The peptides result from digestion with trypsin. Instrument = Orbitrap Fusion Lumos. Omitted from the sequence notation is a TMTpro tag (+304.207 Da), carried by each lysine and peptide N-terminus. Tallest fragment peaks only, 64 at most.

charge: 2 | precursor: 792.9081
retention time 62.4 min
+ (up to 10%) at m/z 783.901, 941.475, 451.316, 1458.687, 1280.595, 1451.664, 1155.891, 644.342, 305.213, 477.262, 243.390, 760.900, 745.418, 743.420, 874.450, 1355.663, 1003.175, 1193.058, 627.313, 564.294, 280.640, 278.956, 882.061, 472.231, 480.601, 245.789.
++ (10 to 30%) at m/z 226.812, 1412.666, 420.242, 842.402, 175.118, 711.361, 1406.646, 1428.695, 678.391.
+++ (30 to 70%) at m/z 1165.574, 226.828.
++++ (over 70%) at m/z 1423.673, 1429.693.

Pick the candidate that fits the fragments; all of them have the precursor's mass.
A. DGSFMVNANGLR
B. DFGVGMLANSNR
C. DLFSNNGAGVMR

Candidate A.

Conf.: 0.99
Matched peaks:
y1 175.118
intact tag 305.213
b1 420.242
b2 477.262
b3 564.294
y6-NH3 627.313
y6 644.342
b4 711.361
y7 743.420
precursor-H2O++ 783.901
b5 842.402
y8 874.450
b6 941.475
y11 1165.574
b10-NH3 1280.595